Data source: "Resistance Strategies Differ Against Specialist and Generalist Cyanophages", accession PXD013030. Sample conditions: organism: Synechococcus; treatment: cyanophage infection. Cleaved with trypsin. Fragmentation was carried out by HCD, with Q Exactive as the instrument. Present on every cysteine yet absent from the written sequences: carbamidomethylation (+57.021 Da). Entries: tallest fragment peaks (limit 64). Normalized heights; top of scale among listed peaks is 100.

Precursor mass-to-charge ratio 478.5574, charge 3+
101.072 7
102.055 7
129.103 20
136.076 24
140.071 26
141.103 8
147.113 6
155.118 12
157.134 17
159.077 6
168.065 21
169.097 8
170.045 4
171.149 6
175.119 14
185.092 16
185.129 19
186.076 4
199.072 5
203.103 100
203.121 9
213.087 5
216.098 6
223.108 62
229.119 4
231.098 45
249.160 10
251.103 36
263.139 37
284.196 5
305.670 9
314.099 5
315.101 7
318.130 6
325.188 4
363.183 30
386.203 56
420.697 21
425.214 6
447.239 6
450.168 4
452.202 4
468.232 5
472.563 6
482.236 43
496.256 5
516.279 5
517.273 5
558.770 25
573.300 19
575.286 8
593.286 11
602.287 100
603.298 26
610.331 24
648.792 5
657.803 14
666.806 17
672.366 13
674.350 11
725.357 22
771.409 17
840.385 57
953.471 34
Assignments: 102.06 imm(E), 136.08 imm(Y), 175.12 y1, 203.10 a2, 213.09 b2-18, 223.11 internal SY-28, 229.12 internal ID, 231.10 b2, 251.10 internal SY, 305.67 y5(2+), 318.13 b3, 363.18 y6(2+), 420.70 y7(2+), 425.21 y3, 468.23 y8-18(2+), 482.24 y4, 558.77 y9(2+), 593.29 y10-18(2+), 602.29 y10(2+), 610.33 y5, 657.80 y11-18(2+), 666.81 y11(2+), 725.36 y6, 840.39 y7, 953.47 y8
Shortlist:
1. TESYIDDKGSYR: confident, 99%
Modified residues: none
Monoisotopic mass: 1432.6470 Da
Precursor mass error: +2.3 ppm
Backbone bonds with an ion: 10 of 11